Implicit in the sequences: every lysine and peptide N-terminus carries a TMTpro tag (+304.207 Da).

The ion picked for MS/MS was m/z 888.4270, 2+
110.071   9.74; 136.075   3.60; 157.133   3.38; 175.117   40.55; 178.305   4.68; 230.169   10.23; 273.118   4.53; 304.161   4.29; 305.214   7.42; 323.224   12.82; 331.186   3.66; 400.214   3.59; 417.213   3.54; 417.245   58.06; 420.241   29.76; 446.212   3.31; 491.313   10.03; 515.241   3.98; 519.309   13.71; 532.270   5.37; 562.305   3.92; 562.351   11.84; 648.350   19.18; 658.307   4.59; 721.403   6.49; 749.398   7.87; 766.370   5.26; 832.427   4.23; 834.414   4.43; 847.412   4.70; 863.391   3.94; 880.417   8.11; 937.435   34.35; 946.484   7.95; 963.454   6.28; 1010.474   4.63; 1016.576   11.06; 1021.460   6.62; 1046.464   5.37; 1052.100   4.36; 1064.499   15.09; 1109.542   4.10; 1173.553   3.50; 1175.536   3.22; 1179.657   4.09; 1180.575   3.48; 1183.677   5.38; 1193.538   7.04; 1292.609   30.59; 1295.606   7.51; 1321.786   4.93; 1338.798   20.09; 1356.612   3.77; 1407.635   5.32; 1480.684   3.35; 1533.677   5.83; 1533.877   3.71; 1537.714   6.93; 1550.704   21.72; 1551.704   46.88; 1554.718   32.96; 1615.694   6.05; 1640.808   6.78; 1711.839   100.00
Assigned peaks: y1 +R 175.117, y2 +E 304.161, y3 +I 417.245, y4 +D 532.270, y6 +YA 766.370, y7 +N 880.417, y11 1356.612, b1 +N(+0.98) 420.241, b2 +V 519.309, b3 +E 648.350, b4 +T 749.398, b6 +M(+15.99)N 1010.474, y3-NH3 400.214, y4-NH3 515.241, y7-NH3 863.391, y8-CH4SO 963.454, y9-CH4SO 1064.499, y10-CH4SO 1193.538, y11-CH4SO 1292.609, b6-CH4SO 946.484, b7-CH4SO 1109.542, b8-CH4SO 1180.575, b9-CH4SO 1295.606, a2 491.313, a4 721.403, Imm-Y 136.075, cleaved tag 305.214
Top candidate: N(+0.98)VETM(+15.99)NYADIER 99%
Elemental formula: C68[13C]7H119N17[15N]2O28S | Calculated mass: 1774.8368 Da | Share of listed intensity explained: 43% | Backbone bonds with an ion: 10 of 11 | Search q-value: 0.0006 | Protein match: Dihydrolipoyllysine-residue succinyltransferase component of 2-oxoglutarate dehydrogenase complex, mitochondrial (Dlst, Q9D2G2) | Location: 335-346 | Order not fixed by the main ion series: Y7-A8

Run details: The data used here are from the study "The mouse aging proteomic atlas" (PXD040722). Taxon: Mus musculus. Sample conditions: strain: C57BL/6J; genotype: wild type; mixed in run: ages 6, 15, 24 and 30 months. Digestion was done with trypsin. Measurements were performed with Orbitrap Fusion Lumos as the instrument.